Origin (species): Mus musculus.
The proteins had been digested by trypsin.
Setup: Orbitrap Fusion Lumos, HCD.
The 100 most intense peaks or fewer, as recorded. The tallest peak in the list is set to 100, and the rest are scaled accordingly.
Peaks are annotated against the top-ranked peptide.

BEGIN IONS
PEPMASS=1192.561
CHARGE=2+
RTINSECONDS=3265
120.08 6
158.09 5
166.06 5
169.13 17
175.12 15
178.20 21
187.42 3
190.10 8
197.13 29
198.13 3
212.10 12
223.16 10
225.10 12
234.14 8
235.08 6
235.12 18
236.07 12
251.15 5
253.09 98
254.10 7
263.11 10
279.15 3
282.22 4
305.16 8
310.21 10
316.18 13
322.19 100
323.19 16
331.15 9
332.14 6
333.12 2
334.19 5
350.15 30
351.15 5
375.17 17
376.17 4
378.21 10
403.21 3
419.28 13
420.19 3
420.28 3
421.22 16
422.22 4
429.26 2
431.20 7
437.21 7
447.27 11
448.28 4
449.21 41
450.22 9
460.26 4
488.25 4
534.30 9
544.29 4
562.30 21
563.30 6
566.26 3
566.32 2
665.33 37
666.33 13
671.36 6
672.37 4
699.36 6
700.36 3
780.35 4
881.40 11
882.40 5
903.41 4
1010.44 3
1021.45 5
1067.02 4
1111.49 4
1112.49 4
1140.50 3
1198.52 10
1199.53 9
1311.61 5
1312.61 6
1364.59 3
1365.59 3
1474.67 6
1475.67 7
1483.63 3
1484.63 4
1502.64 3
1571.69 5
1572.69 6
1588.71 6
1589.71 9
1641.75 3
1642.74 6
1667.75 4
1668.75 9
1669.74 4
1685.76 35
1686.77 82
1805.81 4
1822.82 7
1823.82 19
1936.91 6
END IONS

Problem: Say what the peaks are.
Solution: 120.08 is imm F, 158.09 is y1-NH3, 169.13 is internal PV-CO, 175.12 is y1, 197.13 is internal PV, 198.13 is internal PV M+1, 212.10 is internal PN, 223.16 is internal IH-CO, 225.10 is a2, 235.08 is b2-H2O, 235.12 is internal HP, 251.15 is internal IH, 253.09 is b2, 254.10 is b2 M+1, 305.16 is y2-NH3, 310.21 is internal PVI, 322.19 is y2, 323.19 is y2 M+1, 332.14 is b3-H2O, 334.19 is internal HPV, 350.15 is b3, 351.15 is b3 M+1, 375.17 is internal PNY, 376.17 is internal PNY M+1, 420.19 is y3-NH3, 421.22 is a4, 422.22 is a4 M+1, 431.20 is b4-H2O, 437.21 is y3, 447.27 is internal HPVI, 448.28 is internal HPVI M+1, 449.21 is b4, 450.22 is b4 M+1, 488.25 is internal PNYL, 534.30 is a5, 544.29 is b5-H2O, 562.30 is b5, 563.30 is b5 M+1, 566.26 is y4, 665.33 is y5, 666.33 is y5 M+1, 671.36 is a6, 672.37 is a6 M+1, 699.36 is b6, 700.36 is b6 M+1, 780.35 is y6, 881.40 is y7, 882.40 is y7 M+1, 1010.44 is y8, 1111.49 is y9, 1112.49 is y9 M+1, 1198.52 is y10, 1199.53 is y10 M+1, 1311.61 is y11, 1312.61 is y11 M+1, 1474.67 is y12, 1475.67 is y12 M+1, 1571.69 is y13-NH3, 1572.69 is y13-NH3 M+1, 1588.71 is y13, 1589.71 is y13 M+1, 1667.75 is y14-H2O, 1668.75 is y14-NH3, 1685.76 is y14, 1805.81 is y15-NH3, 1822.82 is y15

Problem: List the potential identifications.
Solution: {"DHPVIHPNYLSTETDVEDFR": "almost certain"}

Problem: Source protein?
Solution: Choline dehydrogenase, mitochondrial (Chdh, Q8BJ64), residues 446 to 465.

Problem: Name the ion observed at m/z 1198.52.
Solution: Ion y10 is the peak at m/z 1198.52: the last 10 residues (STETDVEDFR), charge 1+.

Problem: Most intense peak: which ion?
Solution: Peak at m/z 322.19, assigned y2: the last 2 residues (FR), charge 1+.

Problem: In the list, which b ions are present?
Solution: b2, b3, b4, b5 and b6.